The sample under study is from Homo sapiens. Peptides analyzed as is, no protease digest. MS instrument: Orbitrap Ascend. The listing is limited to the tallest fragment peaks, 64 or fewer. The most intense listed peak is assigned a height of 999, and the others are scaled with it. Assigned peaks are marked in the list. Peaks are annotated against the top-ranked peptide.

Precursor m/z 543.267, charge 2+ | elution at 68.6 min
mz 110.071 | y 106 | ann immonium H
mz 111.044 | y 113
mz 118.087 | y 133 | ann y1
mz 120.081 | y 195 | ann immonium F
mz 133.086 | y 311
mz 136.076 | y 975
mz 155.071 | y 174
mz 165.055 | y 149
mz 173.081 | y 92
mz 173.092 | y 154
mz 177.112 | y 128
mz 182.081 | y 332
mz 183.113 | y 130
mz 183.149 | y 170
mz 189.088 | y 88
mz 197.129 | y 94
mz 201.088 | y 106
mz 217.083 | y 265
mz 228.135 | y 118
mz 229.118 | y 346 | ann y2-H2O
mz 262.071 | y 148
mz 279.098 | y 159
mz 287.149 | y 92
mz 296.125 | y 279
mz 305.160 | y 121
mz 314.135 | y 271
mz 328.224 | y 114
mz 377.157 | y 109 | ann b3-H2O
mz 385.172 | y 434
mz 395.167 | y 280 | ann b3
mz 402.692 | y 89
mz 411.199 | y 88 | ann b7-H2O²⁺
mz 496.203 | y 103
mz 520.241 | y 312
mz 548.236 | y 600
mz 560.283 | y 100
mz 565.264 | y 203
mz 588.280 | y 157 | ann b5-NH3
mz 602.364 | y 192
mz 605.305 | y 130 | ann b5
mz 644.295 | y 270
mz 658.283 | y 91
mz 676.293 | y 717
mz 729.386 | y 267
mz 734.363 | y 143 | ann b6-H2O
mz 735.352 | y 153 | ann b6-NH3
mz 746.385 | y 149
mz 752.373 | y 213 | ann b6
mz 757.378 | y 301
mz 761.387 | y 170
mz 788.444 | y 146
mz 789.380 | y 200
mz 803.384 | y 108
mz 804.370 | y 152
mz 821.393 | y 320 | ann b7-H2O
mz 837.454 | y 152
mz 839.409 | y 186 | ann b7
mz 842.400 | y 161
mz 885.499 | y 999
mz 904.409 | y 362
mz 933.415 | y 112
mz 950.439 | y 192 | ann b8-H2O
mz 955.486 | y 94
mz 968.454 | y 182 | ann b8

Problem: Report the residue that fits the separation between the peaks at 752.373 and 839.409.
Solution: Peak-to-peak difference 87.036; matches serine (S), residue mass 87.032.

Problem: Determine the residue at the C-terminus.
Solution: Valine, symbol V.

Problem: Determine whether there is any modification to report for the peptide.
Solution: None.

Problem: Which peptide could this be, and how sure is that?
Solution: {"QEHPIFSEV": "99%"}
Likely also present: PTDAYQLNY (2+, m/z 542.75): y1 182.08, y2 296.13, b3 314.14, b4 385.17, b5 548.24, b6 676.29, b7 789.38